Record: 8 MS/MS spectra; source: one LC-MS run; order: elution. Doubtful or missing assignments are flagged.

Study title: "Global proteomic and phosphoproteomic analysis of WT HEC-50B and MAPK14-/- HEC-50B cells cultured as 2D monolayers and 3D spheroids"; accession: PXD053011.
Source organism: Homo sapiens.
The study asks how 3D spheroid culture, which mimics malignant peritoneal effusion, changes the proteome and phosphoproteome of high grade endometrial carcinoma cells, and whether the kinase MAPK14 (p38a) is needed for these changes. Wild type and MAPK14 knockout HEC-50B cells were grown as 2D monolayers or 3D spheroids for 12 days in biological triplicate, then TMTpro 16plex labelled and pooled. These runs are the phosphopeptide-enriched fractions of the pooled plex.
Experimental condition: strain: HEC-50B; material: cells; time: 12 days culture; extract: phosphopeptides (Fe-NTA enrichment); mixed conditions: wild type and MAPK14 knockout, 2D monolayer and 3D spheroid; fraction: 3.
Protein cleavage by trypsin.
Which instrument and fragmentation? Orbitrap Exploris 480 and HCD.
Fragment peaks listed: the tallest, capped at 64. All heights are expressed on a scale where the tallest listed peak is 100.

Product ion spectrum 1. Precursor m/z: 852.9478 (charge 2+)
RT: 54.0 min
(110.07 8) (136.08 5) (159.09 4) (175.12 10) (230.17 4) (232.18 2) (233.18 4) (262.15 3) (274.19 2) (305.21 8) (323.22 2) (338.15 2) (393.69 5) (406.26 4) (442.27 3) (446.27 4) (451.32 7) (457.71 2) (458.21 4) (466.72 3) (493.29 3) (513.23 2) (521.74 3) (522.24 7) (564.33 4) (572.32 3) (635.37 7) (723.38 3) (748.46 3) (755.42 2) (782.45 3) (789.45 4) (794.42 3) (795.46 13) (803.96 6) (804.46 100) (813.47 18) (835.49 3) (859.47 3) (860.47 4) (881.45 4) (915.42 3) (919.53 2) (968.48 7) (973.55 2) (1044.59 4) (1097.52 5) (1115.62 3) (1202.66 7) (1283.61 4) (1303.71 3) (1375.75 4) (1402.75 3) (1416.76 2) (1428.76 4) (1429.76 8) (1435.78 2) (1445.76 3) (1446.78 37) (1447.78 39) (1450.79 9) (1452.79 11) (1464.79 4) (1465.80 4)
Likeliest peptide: (+304.21)-TSAALSTVGS(+79.97)AISR
Est. probability: 70%
Other possibilities: (+304.21)-TSAALST(+79.97)VGSAISR, 15%
Positional isomers that this scan does not fully resolve.
Fragment ions (first sequence): 175.12 [y1]; 262.15 [y2]; 446.27 [y4]; 406.26 [b1]; 493.29 [b2]; 564.33 [b3]; 635.37 [b4]; 748.46 [b5]; 835.49 [b6]; 572.32 [y6-H3PO4]; 859.47 [y9-H3PO4]; 803.96 [p-H3PO4^2+]; 305.21 [tag ion]

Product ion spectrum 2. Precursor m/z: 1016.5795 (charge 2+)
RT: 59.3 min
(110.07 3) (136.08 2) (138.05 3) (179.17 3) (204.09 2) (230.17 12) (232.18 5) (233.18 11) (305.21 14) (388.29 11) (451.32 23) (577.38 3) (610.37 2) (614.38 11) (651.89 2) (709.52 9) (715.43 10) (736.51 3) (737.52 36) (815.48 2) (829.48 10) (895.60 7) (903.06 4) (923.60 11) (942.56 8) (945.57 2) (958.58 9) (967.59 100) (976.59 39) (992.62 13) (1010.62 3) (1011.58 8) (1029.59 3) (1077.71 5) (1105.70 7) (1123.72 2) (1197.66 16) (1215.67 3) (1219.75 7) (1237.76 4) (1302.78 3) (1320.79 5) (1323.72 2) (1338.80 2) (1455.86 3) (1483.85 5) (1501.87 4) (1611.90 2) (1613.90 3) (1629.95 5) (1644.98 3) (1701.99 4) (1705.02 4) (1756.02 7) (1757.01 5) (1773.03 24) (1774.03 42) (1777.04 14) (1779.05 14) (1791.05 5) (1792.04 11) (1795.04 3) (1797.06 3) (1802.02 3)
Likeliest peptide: (+304.21)-K(+304.21)WS(+79.97)LNTYK(+304.21)
Est. probability: 99%
Mods: a TMTpro tag on the N-terminus, a TMTpro tag on K1, phosphorylation on S3 and a TMTpro tag on K8
Precursor error: +3.4 ppm
Bonds covered: 7 of 7
Stretches of unproven order: none
Fragment ions: 451.32 [y1]; 614.38 [y2]; 715.43 [y3]; 829.48 [y4]; 942.56 [y5]; 737.52 [b1]; 923.60 [b2]; 1011.58 [y6-H3PO4]; 1197.66 [y7-H3PO4]; 992.62 [b3-H3PO4]; 1105.70 [b4-H3PO4]; 1219.75 [b5-H3PO4]; 610.37 [b5-H3PO4^2+]; 1320.79 [b6-H3PO4]; 1483.85 [b7-H3PO4]; 709.52 [a1]; 895.60 [a2]; 967.59 [p-H3PO4^2+]; 136.08 [Imm-Y]; 305.21 [tag ion]

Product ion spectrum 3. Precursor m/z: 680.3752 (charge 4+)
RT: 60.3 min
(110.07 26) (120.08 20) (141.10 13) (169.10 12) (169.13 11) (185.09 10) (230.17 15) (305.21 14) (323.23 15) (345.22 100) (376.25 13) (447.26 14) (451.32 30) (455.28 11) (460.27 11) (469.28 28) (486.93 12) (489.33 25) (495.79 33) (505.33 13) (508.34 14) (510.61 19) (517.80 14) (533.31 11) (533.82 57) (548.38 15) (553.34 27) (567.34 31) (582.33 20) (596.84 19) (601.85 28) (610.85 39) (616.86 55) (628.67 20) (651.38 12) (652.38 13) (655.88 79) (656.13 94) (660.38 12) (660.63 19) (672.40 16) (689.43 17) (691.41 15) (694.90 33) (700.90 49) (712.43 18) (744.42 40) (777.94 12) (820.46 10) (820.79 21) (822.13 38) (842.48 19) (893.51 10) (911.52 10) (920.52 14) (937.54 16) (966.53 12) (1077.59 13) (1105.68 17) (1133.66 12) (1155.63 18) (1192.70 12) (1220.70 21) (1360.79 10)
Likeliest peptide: (+304.21)-RIDFTPVSPAPS(+79.97)PTRGFGK(+304.21)
Est. probability: 98%
Mods: a TMTpro tag on the N-terminus, phosphorylation on S12 and a TMTpro tag on K19
Precursor error: +6.1 ppm
Bonds covered: 10 of 18
Stretches of unproven order: R1-D3, F4-T5, P9-A10, P11-S12, P13-R15, G16-F17
Fragment ions: 451.32 [y1]; 508.34 [y2]; 712.43 [y4]; 533.82 [y7^2+]; 689.43 [b3]; 345.22 [b3^2+]; 937.54 [b5]; 469.28 [b5^2+]; 517.80 [b6^2+]; 1133.66 [b7]; 567.34 [b7^2+]; 1220.70 [b8]; 610.85 [b8^2+]; 694.90 [b10^2+]; 616.86 [y9-H3PO4^2+]; 652.38 [y10-H3PO4^2+]; 700.90 [y11-H3PO4^2+]; 744.42 [y12-H3PO4^2+]; 842.48 [y14-H3PO4^2+]; 966.53 [y16-H3PO4^2+]; 672.40 [b3-NH3]; 920.52 [b5-NH3]; 460.27 [b5-H2O^2+]; 601.85 [b8-H2O^2+]; 777.94 [b12-H3PO4^2+]; 1105.68 [a7]; 1192.70 [a8]; 655.88 [p-H3PO4^4+]; 141.10 [internal-PA-CO]; 169.10 [internal-PA]; 185.09 [internal-SP]; 120.08 [Imm-F]; 305.21 [tag ion]; 656.13 [p-H3PO4^4+ isotope]

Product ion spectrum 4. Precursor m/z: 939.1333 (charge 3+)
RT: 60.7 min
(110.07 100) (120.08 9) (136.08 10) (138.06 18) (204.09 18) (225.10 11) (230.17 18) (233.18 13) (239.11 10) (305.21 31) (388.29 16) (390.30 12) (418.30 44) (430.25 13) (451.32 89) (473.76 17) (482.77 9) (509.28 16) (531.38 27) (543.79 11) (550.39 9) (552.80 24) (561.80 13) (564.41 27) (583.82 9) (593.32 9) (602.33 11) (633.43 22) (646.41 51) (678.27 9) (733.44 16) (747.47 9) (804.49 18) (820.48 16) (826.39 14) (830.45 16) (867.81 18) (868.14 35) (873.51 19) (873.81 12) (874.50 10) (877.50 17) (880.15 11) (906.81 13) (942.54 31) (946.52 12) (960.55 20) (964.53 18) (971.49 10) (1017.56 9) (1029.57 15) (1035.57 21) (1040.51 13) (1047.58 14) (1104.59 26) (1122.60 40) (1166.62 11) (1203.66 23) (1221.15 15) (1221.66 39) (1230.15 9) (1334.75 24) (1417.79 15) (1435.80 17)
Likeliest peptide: (+304.21)-LIDSSGSASVLTHSSS(+79.97)GNS(+79.97)LK(+304.21)
Est. probability: 80%
Other possibilities: (+304.21)-LIDSSGSASVLTHSS(+79.97)SGNS(+79.97)LK(+304.21), 15%; (+304.21)-LIDSSGSASVLTHS(+79.97)SSGNS(+79.97)LK(+304.21), 5%
Positional isomers that this scan does not fully resolve.
Fragment ions (first sequence): 451.32 [y1]; 564.41 [y2]; 418.30 [b1]; 531.38 [b2]; 646.41 [b3]; 733.44 [b4]; 820.48 [b5]; 877.50 [b6]; 964.53 [b7]; 1035.57 [b8]; 1122.60 [b9]; 1221.66 [b10]; 1334.75 [b11]; 1435.80 [b12]; 830.45 [b14^2+]; 633.43 [y3-H3PO4]; 747.47 [y4-H3PO4]; 804.49 [y5-H3PO4]; 971.49 [y6-H3PO4]; 946.52 [b7-H2O]; 1104.59 [b9-H2O]; 1203.66 [b10-H2O]; 1417.79 [b12-H2O]; 390.30 [a1]; 225.10 [internal-HS]; 239.11 [internal-TH]; 110.07 [Imm-H]; 305.21 [tag ion]

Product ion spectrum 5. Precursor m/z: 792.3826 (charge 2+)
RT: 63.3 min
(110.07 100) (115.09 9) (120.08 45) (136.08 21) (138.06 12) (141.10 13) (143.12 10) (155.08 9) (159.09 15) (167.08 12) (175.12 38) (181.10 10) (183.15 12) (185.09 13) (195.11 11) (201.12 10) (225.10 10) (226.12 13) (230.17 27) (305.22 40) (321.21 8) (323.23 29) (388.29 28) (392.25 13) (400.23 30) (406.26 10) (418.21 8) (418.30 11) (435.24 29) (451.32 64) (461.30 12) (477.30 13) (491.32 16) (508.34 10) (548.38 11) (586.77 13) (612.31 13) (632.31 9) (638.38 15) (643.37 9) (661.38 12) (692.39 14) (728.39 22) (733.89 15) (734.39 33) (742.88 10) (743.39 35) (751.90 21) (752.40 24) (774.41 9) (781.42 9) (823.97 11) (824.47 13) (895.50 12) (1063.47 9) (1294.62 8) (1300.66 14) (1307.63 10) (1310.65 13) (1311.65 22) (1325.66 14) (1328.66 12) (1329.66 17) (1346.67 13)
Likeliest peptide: (+304.21)-SVFWASS(+79.97)PYR
Est. probability: 80%
Other possibilities: (+304.21)-SVFWAS(+79.97)SPYR, 20%
Positional isomers that this scan does not fully resolve.
Fragment ions (first sequence): 175.12 [y1]; 435.24 [y3]; 392.25 [b1]; 491.32 [b2]; 638.38 [b3]; 824.47 [b4]; 895.50 [b5]; 418.21 [y3-NH3]; 743.39 [p-H3PO4^2+]; 120.08 [Imm-F]; 136.08 [Imm-Y]; 159.09 [Imm-W]; 305.22 [tag ion]

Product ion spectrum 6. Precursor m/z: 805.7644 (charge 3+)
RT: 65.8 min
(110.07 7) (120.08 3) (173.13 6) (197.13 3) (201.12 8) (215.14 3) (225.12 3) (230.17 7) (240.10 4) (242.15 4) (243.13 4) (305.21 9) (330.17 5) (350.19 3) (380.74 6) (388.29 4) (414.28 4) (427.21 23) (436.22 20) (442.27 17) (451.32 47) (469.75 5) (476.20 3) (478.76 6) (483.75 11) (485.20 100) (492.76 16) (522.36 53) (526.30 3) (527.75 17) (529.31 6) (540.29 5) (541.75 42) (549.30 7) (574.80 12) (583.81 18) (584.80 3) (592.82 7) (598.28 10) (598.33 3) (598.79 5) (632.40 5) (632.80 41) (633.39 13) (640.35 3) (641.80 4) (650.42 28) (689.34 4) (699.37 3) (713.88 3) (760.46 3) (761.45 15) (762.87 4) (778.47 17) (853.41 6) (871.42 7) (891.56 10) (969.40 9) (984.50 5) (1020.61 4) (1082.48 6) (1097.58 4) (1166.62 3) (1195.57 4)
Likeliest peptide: (+304.21)-HSS(+79.97)TGDLLSLELQQAK(+304.21)
Est. probability: 60%
Other possibilities: (+304.21)-HSST(+79.97)GDLLSLELQQAK(+304.21), 35%
Positional isomers that this scan does not fully resolve.
Fragment ions (first sequence): 451.32 [y1]; 522.36 [y2]; 650.42 [y3]; 778.47 [y4]; 891.56 [y5]; 1020.61 [y6]; 442.27 [b1]; 529.31 [b2]; 969.40 [b6]; 485.20 [b6^2+]; 1082.48 [b7]; 541.75 [b7^2+]; 1195.57 [b8]; 641.80 [b9^2+]; 762.87 [b11^2+]; 632.40 [y3-H2O]; 633.39 [y3-NH3]; 760.46 [y4-H2O]; 761.45 [y4-NH3]; 598.33 [b3-H3PO4]; 699.37 [b4-H3PO4]; 350.19 [b4-H3PO4^2+]; 871.42 [b6-H3PO4]; 436.22 [b6-H3PO4^2+]; 476.20 [b6-H2O^2+]; 984.50 [b7-H3PO4]; 492.76 [b7-H3PO4^2+]; 1097.58 [b8-H3PO4]; 549.30 [b8-H3PO4^2+]; 592.82 [b9-H3PO4^2+]; 632.80 [b9-H2O^2+]; 689.34 [b10-H2O^2+]; 713.88 [b11-H3PO4^2+]; 414.28 [a1]; 173.13 [internal-LS-CO]; 201.12 [internal-LS]; 215.14 [internal-LE-CO]; 225.12 [internal-LE-H2O]; 242.15 [internal-LQ]; 243.13 [internal-LE]; 330.17 [internal-SLE]; 110.07 [Imm-H]; 305.21 [tag ion]

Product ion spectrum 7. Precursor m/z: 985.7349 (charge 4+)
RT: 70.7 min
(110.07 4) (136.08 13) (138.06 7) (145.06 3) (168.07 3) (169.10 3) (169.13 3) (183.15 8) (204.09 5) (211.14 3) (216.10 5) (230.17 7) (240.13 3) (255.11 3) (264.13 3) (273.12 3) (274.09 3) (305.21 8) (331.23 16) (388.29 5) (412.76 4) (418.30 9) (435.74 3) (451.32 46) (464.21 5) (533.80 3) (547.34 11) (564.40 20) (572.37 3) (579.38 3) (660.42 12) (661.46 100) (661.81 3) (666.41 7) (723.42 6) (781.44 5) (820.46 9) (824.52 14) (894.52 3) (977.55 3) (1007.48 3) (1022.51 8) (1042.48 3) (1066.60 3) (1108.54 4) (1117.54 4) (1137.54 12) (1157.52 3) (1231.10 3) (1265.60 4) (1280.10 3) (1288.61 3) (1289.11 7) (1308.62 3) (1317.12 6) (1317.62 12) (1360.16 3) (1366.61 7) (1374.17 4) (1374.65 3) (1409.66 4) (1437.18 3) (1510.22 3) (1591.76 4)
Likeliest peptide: (+304.21)-LELC(+57.02)SDDQGSLS(+79.97)PARETSIDDGLGSQYPLK(+304.21)
Est. probability: 90%
Mods: a TMTpro tag on the N-terminus, carbamidomethylation on C4, phosphorylation on S12 and a TMTpro tag on K30
Precursor error: -0.0 ppm
Bonds covered: 13 of 29
Stretches of unproven order: S5-D6, G9-S10, L11-R15, E16-Q26
Fragment ions: 451.32 [y1]; 564.40 [y2]; 661.46 [y3]; 331.23 [y3^2+]; 824.52 [y4]; 412.76 [y4^2+]; 418.30 [b1]; 547.34 [b2]; 660.42 [b3]; 820.46 [b4]; 1022.51 [b6]; 1137.54 [b7]; 1265.60 [b8]; 1409.66 [b10]; 1007.48 [b15^2+]; 1591.76 [b12-H3PO4]; 1157.52 [b18-NH3^2+]; 1231.10 [b20-H3PO4^2+]; 1288.61 [b21-H3PO4^2+]; 1317.12 [b22-H3PO4^2+]; 145.06 [internal-GS]; 169.10 [internal-PA]; 183.15 [internal-PL-CO]; 211.14 [internal-PL]; 216.10 [internal-SQ]; 255.11 [internal-QGS-H2O]; 273.12 [internal-QGS]; 136.08 [Imm-Y]; 305.21 [tag ion]; 1289.11 [b21-H3PO4^2+ isotope]; 1317.62 [b22-H3PO4^2+ isotope]

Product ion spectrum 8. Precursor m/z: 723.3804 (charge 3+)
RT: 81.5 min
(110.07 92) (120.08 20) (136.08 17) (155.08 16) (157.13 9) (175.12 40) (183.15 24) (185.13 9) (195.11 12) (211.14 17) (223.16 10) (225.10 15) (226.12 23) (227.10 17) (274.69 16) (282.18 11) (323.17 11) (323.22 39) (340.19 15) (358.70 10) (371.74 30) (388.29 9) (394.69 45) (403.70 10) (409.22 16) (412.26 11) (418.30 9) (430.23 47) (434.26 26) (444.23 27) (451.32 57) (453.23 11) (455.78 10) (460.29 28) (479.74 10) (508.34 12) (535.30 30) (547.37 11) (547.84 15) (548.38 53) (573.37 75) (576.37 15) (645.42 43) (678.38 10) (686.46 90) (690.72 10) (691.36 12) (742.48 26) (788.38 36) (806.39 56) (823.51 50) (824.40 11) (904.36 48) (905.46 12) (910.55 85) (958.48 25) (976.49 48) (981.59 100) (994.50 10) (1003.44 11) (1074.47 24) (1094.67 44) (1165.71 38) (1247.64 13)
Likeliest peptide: (+304.21)-ETS(+79.97)SDVALASHILTALR
Est. probability: 65%
Other possibilities: (+304.21)-ETSS(+79.97)DVALASHILTALR, 30%
Positional isomers that this scan does not fully resolve.
Fragment ions (first sequence): 175.12 [y1]; 460.29 [y4]; 573.37 [y5]; 686.46 [y6]; 823.51 [y7]; 412.26 [y7^2+]; 910.55 [y8]; 455.78 [y8^2+]; 981.59 [y9]; 1094.67 [y10]; 547.84 [y10^2+]; 1165.71 [y11]; 434.26 [b1]; 535.30 [b2]; 904.36 [b5]; 1003.44 [b6]; 1074.47 [b7]; 905.46 [b14^2+]; 691.36 [b4-H3PO4]; 806.39 [b5-H3PO4]; 976.49 [b7-H3PO4]; 1247.64 [b10-H3PO4]; 690.72 [p-H3PO4^3+]; 157.13 [internal-AL-CO]; 185.13 [internal-AL]; 225.10 [internal-SH]; 409.22 [internal-LASH]; 110.07 [Imm-H]